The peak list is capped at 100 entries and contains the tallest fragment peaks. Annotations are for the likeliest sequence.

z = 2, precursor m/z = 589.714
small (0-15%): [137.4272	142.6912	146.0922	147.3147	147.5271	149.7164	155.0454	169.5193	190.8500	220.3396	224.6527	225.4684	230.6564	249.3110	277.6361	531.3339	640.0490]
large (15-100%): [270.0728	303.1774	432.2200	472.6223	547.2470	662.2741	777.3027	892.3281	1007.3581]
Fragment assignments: 155.0454 b2-NH3, 270.0728 b3-NH3, 303.1774 y2, 432.2200 y3, 547.2470 y4, 662.2741 y5, 777.3027 y6, 892.3281 y7, 1007.3581 y8
Peptide: GNDDDDDEQR (99%)
Modifications: none; Molecular formula: C42H63N15O25; Calculated monoisotopic mass: 1177.4120 Da; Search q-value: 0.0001; Measured neutral mass: 1177.413 Da; Order not fixed by the main ion series: G1-N2, Q9-R10

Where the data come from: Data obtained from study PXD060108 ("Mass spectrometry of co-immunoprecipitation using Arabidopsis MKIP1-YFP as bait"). Species sampled: Arabidopsis thaliana. Sample conditions: strain: Col-0; extract: anti-YFP co-immunoprecipitate. Cleaved with trypsin. Recorded on Q Exactive. Peaks come from MaxQuant's processed lists, in which most multiply charged fragments are given as 1+.